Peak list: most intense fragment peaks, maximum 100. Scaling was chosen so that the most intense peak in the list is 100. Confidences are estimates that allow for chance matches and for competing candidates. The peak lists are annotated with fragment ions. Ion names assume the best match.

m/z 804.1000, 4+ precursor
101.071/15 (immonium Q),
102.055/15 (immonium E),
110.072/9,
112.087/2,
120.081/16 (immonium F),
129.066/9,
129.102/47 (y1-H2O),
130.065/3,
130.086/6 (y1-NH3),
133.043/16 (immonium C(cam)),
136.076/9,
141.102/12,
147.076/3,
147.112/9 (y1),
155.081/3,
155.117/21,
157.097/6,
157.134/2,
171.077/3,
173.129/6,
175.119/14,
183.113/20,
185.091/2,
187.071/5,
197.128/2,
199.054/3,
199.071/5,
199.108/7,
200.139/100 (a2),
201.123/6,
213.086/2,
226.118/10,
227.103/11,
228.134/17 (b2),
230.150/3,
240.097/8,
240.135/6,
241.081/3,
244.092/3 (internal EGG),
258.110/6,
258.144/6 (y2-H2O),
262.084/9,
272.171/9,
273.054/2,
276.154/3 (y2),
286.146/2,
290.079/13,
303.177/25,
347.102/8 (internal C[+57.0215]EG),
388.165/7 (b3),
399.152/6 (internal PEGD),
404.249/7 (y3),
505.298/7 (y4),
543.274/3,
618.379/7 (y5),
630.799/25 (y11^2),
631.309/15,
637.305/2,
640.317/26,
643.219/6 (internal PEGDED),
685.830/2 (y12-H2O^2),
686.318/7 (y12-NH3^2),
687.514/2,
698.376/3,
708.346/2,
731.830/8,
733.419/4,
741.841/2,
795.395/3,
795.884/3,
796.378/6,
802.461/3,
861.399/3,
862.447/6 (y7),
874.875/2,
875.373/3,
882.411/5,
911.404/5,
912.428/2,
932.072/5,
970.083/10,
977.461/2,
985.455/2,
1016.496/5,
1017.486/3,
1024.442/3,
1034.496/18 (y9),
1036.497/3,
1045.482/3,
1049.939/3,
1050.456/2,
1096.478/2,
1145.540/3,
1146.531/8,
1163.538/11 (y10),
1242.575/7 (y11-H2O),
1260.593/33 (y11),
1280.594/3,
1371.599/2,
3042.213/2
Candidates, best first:
#1 NIC[+57.0215]EGGEEM[+15.9949]DNKFGVEQPEGDEDLTKEK 90%
PTMs: carbamidomethylation on C3 and oxidation on M9 | Calculated mass: 3212.3762 Da | Precursor error: -1.6 ppm | Intensity explained: 49% | Bonds covered: 11 of 27 | Source protein: DNA-directed RNA polymerase II subunit RPB1 (POLR2A, P24928) | Precursor neutral mass: 3212.371 Da | Residues whose order the peaks leave open: N1-I2, E4-Q17, G20-D21, E22-D23

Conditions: The sample analysed here came from Homo sapiens. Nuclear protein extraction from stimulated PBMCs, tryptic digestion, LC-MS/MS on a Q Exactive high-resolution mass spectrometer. Sample conditions: material: peripheral blood mononuclear cells; treatment: inflammatory stimulation; extract: nuclear proteins; method: Q Exactive LC-MS/MS. The proteins underwent trypsin digestion. Fragmentation mode: HCD.